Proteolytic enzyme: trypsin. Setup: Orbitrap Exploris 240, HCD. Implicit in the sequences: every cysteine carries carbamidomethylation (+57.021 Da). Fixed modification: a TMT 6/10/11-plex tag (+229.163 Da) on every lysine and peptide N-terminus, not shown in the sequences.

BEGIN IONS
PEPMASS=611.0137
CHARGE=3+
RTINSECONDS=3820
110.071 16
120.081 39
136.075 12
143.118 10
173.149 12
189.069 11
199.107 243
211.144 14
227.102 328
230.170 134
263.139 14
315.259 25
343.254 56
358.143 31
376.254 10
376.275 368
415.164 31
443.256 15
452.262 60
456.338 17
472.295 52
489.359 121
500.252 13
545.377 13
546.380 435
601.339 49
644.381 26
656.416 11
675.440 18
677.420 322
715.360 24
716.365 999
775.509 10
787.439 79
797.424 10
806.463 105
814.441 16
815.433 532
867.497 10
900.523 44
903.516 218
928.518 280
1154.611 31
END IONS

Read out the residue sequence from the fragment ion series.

The precursor ion (m/z 611.0137, charge 3+) has a neutral mass of 1830.019 Da.

y-ion ladder, read starting at the C-terminus, from H2O plus a proton (19.018):
y1 376.275: +357.257 = K(+229.16)
y2 489.359: +113.084 = L/I
y3 546.380: +57.021 = G
y4 677.420: +131.040 = M
y5 806.463: +129.043 = E
y6 903.516: +97.053 = P
The whole peptide (MH+) lies 927.51 above the last y ion, matching a gap that this step does not resolve

Beginning at a proton (1.007), read the b ions from the N-terminus:
b1 343.254: +342.247 = L/I with the terminal +229.16
b2 472.295: +129.041 = E
b3 601.339: +129.044 = E
b4 716.365: +115.026 = D
b5 815.433: +99.068 = V
b6 928.518: +113.085 = L/I
b8 1154.611: +226.093 = a gap consistent with E + P

Answer: the peptide is LEEDVLPEMGIK, with calculated mass 1830.021 Da. The masses do not tell L from I, so that choice is not read from the ladders.

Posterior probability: 0.99
Fragment ions:
189.069  int MG
199.107  int PE-CO
211.144  int LP
227.102  int PE
230.170  intact tag
315.259  a1
343.254  b1
358.143  int PEM
376.275  y1
415.164  int PEMG
443.256  y6-H2O 2+
452.262  y6 2+
472.295  b2
489.359  y2
546.380  y3
601.339  b3
677.420  y4
716.365  b4
787.439  a5
797.424  b5-H2O
806.463  y5
815.433  b5
900.523  a6
903.516  y6
928.518  b6
1154.611  b8